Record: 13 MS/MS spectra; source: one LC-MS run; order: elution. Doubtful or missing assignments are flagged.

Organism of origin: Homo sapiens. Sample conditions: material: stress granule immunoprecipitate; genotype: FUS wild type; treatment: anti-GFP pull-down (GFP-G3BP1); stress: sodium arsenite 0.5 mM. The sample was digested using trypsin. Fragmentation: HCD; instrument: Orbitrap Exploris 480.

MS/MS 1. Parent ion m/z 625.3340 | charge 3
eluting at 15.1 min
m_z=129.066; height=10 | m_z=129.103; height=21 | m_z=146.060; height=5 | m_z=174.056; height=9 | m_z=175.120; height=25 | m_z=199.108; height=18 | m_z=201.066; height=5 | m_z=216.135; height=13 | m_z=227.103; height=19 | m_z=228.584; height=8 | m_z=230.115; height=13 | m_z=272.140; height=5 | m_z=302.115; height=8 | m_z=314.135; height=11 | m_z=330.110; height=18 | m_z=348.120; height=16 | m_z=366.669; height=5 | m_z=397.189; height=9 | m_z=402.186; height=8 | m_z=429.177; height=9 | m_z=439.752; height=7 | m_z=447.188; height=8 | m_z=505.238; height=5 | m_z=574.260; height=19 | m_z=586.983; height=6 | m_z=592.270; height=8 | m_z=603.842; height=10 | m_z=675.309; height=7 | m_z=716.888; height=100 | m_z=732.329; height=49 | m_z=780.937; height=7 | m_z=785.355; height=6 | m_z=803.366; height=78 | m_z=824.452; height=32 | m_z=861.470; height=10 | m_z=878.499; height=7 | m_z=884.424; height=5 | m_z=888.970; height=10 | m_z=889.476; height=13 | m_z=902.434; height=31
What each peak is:
716.888 y12 2+
824.452 y14 2+
175.120 y1
227.103 b2
199.108 a2
889.476 y15 2+ 13C
314.135 b3
603.842 y10 2+
861.470 y7-NH3
888.970 y15 2+
878.499 y7
439.752 y7 2+
780.937 y13 2+
Proposed peptides:
- PESKPESQIPPQRPQR	0.90
Mass error: -0.2 ppm
Matched intensity: 41%
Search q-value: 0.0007

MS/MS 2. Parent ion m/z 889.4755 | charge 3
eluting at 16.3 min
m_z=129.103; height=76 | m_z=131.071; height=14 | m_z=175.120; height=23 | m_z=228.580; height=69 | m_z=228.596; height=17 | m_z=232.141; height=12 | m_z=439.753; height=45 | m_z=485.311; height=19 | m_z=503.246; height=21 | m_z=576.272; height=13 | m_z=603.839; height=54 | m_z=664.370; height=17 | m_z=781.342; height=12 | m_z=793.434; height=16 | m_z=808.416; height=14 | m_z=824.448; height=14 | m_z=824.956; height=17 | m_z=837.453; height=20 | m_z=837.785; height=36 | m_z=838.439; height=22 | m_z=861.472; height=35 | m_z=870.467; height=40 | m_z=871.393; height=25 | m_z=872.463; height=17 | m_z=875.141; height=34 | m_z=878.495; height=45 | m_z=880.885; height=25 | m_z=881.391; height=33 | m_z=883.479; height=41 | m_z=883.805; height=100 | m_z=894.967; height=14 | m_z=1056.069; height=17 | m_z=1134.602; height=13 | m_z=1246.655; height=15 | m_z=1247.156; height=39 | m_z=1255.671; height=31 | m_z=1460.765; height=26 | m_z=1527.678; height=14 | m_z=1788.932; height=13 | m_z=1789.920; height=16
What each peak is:
883.805 prec-NH3 3+
129.103 a1
603.839 y10 2+
878.495 y7
439.753 y7 2+
883.479 prec-H2O 3+
1247.156 y22-NH3 2+
837.785 y22 3+ 13C
861.472 y7-NH3
1255.671 y22 2+
1460.765 b13
175.120 y1
837.453 y22 3+
824.956 y14 2+ 13C
872.463 b8-H2O
793.434 b7
1789.920 b16 13C
1246.655 b22 2+
824.448 y14 2+
894.967 b16 2+
1788.932 b16
Proposed peptides:
- [Carbamidomethyl]-VPASQPRPESKPESQIPPQRPQR	0.35
- another sequence or form	0.65

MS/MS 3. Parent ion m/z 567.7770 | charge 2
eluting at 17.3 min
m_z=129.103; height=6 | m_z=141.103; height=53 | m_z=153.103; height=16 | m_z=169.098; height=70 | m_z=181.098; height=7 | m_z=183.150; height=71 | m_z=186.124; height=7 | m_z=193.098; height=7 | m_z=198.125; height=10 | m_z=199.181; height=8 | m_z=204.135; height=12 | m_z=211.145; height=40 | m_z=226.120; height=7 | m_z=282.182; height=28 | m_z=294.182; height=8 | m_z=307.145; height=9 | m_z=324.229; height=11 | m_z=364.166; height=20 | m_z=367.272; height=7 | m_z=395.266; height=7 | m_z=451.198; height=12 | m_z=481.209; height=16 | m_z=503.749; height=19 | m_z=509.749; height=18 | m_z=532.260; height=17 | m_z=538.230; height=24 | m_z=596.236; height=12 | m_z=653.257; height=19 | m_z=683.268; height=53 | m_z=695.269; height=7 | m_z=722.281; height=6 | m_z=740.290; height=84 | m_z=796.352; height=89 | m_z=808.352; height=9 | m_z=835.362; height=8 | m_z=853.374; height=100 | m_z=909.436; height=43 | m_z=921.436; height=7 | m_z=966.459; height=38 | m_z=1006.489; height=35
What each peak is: no ion series assigned
Proposed peptides: none found

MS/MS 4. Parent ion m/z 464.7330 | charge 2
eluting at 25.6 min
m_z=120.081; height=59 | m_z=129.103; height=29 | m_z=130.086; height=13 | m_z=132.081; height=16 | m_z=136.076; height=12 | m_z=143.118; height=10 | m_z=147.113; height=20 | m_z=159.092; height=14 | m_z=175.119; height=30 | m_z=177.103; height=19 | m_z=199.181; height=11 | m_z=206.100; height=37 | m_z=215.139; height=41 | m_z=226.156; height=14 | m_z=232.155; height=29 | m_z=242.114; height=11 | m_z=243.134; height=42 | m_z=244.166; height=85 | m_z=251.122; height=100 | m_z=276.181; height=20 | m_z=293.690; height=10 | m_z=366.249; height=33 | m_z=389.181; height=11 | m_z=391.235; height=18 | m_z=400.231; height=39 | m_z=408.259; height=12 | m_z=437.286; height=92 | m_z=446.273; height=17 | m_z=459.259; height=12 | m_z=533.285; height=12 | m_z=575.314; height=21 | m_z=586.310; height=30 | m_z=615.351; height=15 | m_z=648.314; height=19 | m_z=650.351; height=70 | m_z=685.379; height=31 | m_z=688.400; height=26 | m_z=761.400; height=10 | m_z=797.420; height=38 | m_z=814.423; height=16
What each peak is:
251.122 a2
244.166 y2
650.351 y6
120.081 imm. F
797.420 y7
129.103 y1-H2O
147.113 y1
391.235 y3
226.156 y2-H2O
130.086 y1-NH3
Proposed peptides:
- MFSATFPK	0.99
Mass error: -1.1 ppm
Matched intensity: 39%
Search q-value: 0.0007
Specificity: one end was not made by the enzyme

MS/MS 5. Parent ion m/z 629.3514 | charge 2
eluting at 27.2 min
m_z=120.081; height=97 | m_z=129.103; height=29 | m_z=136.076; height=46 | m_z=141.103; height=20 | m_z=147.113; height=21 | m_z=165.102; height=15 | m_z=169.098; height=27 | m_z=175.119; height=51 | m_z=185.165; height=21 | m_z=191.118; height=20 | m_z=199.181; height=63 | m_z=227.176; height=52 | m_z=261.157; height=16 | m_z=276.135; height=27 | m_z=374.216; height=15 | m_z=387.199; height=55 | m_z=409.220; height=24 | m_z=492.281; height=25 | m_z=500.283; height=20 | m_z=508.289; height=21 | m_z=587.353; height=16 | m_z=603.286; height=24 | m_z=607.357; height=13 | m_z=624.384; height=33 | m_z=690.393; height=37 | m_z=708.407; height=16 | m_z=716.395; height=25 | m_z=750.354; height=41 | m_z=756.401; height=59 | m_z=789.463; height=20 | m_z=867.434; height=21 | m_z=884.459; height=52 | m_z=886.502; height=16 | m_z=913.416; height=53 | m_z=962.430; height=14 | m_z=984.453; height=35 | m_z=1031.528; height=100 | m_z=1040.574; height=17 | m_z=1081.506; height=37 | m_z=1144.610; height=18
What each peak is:
1031.528 y8
120.081 imm. F
199.181 a2
756.401 y6
387.199 y3
884.459 y7
227.176 b2
175.119 y1
276.135 internal FQ
867.434 y7-NH3
500.283 y4
1144.610 y9
Proposed peptides:
- ILFQQQLPDR	0.99
Mass error: +0.4 ppm
Matched intensity: 47%
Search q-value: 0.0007
Specificity: one end was not made by the enzyme

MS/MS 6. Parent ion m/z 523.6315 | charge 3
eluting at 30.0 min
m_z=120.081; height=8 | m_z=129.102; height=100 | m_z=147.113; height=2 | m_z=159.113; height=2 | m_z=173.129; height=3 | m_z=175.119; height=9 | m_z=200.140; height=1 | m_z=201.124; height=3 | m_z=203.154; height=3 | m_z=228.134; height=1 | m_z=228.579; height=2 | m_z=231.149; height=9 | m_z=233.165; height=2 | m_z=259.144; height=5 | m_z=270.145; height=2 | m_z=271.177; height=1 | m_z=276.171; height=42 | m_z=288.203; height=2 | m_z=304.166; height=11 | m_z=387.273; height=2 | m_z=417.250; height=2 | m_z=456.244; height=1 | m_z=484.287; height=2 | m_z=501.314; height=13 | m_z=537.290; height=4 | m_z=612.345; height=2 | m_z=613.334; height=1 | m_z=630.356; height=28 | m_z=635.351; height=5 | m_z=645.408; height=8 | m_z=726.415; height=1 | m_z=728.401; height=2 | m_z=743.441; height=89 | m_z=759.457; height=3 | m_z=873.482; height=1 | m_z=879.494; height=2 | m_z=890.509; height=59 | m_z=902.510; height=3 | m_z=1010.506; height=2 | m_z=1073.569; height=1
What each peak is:
129.102 y1-H2O
120.081 imm. F
635.351 y11 2+
537.290 y9 2+
173.129 a2
201.124 b2
728.401 y13 2+
879.494 y8
147.113 y1
1073.569 y9
Proposed peptides:
- ISVPVH[Carbamidomethyl]SFASLNIK	0.40
- another sequence or form	0.60

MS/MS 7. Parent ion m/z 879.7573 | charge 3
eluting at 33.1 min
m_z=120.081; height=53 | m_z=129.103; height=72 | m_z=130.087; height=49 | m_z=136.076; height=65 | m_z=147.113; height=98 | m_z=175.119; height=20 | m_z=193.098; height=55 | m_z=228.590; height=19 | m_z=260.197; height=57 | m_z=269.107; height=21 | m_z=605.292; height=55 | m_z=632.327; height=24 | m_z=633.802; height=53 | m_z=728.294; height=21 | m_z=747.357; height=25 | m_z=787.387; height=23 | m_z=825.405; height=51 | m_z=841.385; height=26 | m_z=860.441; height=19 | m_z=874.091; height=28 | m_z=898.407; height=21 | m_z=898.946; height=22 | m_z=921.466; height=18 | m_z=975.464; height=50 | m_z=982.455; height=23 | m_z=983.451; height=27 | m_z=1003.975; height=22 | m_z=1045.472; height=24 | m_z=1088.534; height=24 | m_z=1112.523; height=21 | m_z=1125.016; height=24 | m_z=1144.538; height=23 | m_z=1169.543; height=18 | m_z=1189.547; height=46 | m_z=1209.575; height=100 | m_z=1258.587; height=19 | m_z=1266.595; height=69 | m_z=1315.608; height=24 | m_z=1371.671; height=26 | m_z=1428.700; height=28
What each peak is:
147.113 y1
129.103 y1-H2O
1266.595 y10
136.076 imm. Y
260.197 y2
633.802 y10 2+
120.081 imm. F
825.405 y14 2+
975.464 y8
130.087 y1-NH3
1189.547 b20 2+
874.091 prec-NH3 3+
1371.671 b12
841.385 b7
747.357 y6
632.327 y5
1125.016 b19 2+
1144.538 b10
898.946 y15 2+
728.294 b6
860.441 y7
1258.587 b11
1169.543 y9
Proposed peptides:
- YPDSHQLFVGNLPH[Carbamidomethyl]DIDENELK	0.60
- another sequence or form	0.40

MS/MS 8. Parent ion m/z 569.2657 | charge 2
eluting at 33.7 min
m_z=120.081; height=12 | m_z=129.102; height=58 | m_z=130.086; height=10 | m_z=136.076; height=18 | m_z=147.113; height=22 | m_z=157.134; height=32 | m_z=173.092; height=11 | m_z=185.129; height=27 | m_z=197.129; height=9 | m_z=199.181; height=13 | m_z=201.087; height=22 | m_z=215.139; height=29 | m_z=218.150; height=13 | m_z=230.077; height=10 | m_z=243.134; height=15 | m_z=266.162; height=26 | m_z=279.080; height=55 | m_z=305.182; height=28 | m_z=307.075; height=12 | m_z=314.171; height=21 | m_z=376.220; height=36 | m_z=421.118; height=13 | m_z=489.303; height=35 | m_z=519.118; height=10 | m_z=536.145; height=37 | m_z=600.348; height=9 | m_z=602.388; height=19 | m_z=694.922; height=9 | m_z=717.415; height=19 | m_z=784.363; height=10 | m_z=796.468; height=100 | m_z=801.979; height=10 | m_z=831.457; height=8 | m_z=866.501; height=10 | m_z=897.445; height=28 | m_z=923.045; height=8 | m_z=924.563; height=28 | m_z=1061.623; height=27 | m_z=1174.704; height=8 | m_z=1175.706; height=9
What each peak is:
129.102 y1-H2O
279.080 a2
536.145 b4
376.220 y4
489.303 y5
305.182 y3
147.113 y1
717.415 y7
602.388 y6
136.076 imm. Y
421.118 b3
218.150 y2
307.075 b2
519.118 b4-NH3
130.086 y1-NH3
831.457 y8
Proposed peptides:
- C[Pyro-carbamidomethyl]YNDLLASAK	0.75
- another sequence or form	0.25

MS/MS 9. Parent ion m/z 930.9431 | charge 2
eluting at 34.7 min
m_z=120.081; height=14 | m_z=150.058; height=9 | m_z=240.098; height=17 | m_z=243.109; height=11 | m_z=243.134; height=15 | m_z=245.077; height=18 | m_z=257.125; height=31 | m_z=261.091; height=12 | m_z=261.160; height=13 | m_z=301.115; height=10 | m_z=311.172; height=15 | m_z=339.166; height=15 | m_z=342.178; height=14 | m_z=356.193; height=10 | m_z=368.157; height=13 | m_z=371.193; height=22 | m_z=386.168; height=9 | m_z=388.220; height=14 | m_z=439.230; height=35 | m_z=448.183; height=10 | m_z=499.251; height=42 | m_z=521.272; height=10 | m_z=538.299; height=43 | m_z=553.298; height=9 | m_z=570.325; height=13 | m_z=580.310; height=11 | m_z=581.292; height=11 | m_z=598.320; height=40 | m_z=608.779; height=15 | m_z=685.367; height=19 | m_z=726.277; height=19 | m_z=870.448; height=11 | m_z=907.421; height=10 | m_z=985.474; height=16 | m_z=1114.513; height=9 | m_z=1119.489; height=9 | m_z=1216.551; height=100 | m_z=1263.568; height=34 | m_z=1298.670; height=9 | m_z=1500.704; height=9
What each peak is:
538.299 internal PVNQV
499.251 b4
598.320 b5
439.230 internal PVNQ
1263.568 y11
371.193 b3
726.277 y6
685.367 internal PVNQVF
243.134 b2
311.172 internal PVN
120.081 imm. F
342.178 internal VNQ
368.157 internal EQQ-H2O
570.325 a5
261.091 y2-H2O
580.310 b5-H2O
581.292 b5-NH3
356.193 internal QQV
448.183 internal FGQD
301.115 internal GQD
386.168 internal EQQ
150.058 y1
Proposed peptides:
- LEQQVPVNQVFGQDEM	0.90
Mass error: -0.4 ppm
Matched intensity: 57%
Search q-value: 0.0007
Specificity: one end was not made by the enzyme

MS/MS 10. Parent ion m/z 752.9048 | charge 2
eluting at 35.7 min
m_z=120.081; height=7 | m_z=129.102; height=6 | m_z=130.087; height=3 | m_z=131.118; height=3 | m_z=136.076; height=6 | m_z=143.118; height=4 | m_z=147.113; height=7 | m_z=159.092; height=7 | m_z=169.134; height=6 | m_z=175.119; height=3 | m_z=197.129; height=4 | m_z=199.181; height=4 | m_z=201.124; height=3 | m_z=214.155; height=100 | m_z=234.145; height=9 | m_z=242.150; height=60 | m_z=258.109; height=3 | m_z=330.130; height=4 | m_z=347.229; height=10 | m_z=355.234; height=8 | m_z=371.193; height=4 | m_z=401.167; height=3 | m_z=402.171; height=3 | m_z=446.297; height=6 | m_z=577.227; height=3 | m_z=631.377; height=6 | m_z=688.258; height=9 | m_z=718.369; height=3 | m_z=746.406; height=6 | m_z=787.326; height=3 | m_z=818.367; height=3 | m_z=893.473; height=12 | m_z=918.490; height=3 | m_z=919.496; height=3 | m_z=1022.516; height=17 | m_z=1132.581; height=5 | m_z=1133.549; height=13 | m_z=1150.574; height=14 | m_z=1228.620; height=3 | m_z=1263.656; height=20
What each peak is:
214.155 a2
242.150 b2
1263.656 y11
1022.516 y9
1150.574 y10
1133.549 y10-NH3
893.473 y8
347.229 y3
234.145 y2
355.234 b3
147.113 y1
120.081 imm. F
129.102 y1-H2O
631.377 y6
446.297 y4
746.406 y7
371.193 internal LQE
258.109 internal QE
201.124 internal LS
130.087 y1-NH3
Proposed peptides:
- [Carbamidomethyl]-ALLQEFDNAVLSK	0.65
- another sequence or form	0.35

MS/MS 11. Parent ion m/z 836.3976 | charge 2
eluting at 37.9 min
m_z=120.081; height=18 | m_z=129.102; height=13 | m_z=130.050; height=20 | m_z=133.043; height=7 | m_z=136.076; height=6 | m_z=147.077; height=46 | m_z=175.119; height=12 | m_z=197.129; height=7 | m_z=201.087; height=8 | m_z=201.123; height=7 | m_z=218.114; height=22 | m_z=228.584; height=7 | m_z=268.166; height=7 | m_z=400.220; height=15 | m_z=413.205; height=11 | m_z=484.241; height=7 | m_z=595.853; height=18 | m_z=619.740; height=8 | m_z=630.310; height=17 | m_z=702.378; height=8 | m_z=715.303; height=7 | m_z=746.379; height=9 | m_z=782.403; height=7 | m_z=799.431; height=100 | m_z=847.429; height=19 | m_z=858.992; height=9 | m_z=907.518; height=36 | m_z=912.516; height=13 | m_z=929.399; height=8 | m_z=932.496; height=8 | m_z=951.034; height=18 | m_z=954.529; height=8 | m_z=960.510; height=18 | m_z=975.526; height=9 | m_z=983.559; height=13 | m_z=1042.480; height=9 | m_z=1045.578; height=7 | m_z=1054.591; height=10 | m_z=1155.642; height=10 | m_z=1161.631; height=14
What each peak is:
147.077 y1
218.114 y2
130.050 y1-NH3
630.310 y6
413.205 internal DLPS
1042.480 b10
929.399 b9
201.087 y2-NH3
484.241 internal PSVEA
715.303 b7
Proposed peptides:
- VDGAEWGVDLPSVEAQ	0.90
Mass error: +1.1 ppm
Matched intensity: 26%
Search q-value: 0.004
Specificity: one end was not made by the enzyme

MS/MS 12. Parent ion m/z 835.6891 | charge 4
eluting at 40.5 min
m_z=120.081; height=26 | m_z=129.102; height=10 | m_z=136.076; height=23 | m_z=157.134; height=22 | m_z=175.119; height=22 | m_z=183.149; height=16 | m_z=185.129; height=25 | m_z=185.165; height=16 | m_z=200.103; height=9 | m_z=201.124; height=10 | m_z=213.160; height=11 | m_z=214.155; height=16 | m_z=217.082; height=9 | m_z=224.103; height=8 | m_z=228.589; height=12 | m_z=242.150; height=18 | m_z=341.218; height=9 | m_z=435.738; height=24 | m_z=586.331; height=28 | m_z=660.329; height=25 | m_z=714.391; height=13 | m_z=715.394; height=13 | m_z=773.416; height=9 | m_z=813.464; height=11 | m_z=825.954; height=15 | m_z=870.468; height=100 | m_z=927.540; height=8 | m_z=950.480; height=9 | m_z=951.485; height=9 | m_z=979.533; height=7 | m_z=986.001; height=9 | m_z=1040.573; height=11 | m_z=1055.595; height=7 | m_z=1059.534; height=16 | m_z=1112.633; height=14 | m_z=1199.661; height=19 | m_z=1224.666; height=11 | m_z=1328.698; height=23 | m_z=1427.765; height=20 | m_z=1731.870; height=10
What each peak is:
870.468 y8
120.081 imm. F
185.129 b2
660.329 y6
435.738 y8 2+
157.134 a2
175.119 y1
1040.573 y10
1224.666 y12
200.103 internal AQ
773.416 y7
Proposed peptides:
- AIAQPGPILPSHLNSFIDENPSGLPIGEALDR with an M+1 precursor	0.55
- another sequence or form	0.45

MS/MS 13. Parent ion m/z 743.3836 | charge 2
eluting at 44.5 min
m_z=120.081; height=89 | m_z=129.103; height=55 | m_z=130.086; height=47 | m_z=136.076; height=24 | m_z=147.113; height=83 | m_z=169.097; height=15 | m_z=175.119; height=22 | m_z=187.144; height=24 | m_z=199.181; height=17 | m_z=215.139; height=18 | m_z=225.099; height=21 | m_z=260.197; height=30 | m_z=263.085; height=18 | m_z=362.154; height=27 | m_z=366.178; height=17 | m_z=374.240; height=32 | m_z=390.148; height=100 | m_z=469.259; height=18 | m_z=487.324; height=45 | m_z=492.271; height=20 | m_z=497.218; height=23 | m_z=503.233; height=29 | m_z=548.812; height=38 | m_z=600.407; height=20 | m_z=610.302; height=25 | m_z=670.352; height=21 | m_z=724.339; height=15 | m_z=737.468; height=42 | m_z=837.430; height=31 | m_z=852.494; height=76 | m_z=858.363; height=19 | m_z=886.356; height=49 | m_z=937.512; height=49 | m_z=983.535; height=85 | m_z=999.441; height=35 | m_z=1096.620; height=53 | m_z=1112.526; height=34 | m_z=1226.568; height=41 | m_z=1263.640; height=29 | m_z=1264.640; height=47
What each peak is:
390.148 b3
120.081 imm. F
983.535 y8
147.113 y1
852.494 y7
129.103 y1-H2O
1096.620 y9
886.356 b7
130.086 y1-NH3
487.324 y4
737.468 y6
1226.568 b10
548.812 y9 2+
999.441 b8
1112.526 b9
374.240 y3
260.197 y2
503.233 b4
362.154 a3
497.218 internal LMDH
600.407 y5
492.271 y8 2+
858.363 a7
263.085 a2
366.178 internal DHI
Proposed peptides:
- C[Pyro-carbamidomethyl]FVLMDHILNLK	0.70
- another sequence or form	0.30